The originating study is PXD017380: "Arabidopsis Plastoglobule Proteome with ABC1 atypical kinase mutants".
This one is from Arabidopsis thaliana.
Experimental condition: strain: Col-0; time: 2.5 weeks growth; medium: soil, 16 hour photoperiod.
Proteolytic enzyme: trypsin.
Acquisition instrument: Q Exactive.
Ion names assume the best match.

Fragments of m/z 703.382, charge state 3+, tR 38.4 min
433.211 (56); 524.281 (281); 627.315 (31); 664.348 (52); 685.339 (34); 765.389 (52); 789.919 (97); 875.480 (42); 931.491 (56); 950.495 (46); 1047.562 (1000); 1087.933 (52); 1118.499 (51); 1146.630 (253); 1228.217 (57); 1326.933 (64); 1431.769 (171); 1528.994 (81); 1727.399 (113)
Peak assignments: y5 = 664.348; y6 = 765.389; y7 = 950.495; y8 = 1047.562; y8++ = 524.281; y9 = 1146.630; y12 = 1431.769; y13++ = 789.919; internal FGEV = 433.211
Best match: IVM[Oxidation]GLFGEVVPK[Carbamidomethyl]TVENFR (confidence 0.40) / anything else (confidence 0.60)
Neutral mass: 2107.124 Da